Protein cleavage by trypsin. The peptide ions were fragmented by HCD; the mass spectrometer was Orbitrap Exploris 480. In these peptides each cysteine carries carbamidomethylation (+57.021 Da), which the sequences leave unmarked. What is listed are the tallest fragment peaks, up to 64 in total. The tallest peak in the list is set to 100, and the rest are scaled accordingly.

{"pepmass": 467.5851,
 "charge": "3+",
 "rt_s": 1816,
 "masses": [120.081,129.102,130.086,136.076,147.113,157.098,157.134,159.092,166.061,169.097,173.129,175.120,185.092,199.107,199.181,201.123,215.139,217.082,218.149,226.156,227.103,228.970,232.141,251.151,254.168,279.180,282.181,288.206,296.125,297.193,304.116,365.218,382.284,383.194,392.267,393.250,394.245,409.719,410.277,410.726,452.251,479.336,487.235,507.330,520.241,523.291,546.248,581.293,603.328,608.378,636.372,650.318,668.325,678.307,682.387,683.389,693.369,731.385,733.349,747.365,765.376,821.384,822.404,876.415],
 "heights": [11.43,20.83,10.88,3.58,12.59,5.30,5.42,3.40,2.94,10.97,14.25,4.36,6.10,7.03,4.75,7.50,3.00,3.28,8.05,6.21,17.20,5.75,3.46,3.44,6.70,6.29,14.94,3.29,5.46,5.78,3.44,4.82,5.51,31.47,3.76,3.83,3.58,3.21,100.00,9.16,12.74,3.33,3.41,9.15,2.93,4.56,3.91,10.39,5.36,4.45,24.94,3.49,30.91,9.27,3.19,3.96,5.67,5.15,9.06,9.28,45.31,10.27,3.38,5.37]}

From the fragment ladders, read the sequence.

Precursor at m/z 467.5851 and 3+, hence neutral mass 1399.733 Da.

The y series goes from the C-terminus, and its starting value is water plus a proton (19.018):
y1 147.113: +128.095 = K
y2 218.149: +71.036 = A
y3 365.218: +147.069 = F
y4 452.251: +87.033 = S
y5 581.293: +129.042 = E
y6 668.325: +87.032 = S
y7 765.376: +97.051 = P
Step from the final y ion to the whole peptide (MH+): 635.36 = a stretch of undetermined residues

Starting from a proton (1.007), the b series reads from the N-terminus:
b2 226.156: +225.149 = a mass that would fit K + P
b3 297.193: +71.037 = A
b4 410.277: +113.084 = L/I
b5 507.330: +97.053 = P
b6 636.372: +129.042 = E

Putting the steps together: [225.149 Da]ALPEPSESFAK. This is not a full sequence. L is written for L/I.

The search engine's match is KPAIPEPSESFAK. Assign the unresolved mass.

Gap 225.149 -> KP (225.148)
Peptide mass: 1399.735 Da (calculated).

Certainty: 99%
Assigned peaks:
  147.113 y(1)
  218.149 y(2)
  365.218 y(3)
  452.251 y(4)
  581.293 y(5)
  668.325 y(6)
  765.376 y(7)
  383.194 y(7)++
  226.156 b(2)
  297.193 b(3)
  410.277 b(4)
  507.330 b(5)
  254.168 b(5)++
  636.372 b(6)
  129.102 y(1)-H2O
  130.086 y(1)-NH3
  201.123 y(2)-NH3
  650.318 y(6)-H2O
  747.365 y(7)-H2O
  876.415 y(8)-H2O
  487.235 y(9)-H2O++
  279.180 b(3)-H2O
  392.267 b(4)-H2O
  393.250 b(4)-NH3
  382.284 a(4)
  479.336 a(5)
  608.378 a(6)
  157.098 int PS-CO
  169.097 int PA
  185.092 int PS
  199.107 int PE-CO
  217.082 int SE
  227.103 int PE
  282.181 int PAI
  304.116 int SES
  120.081 imm(F)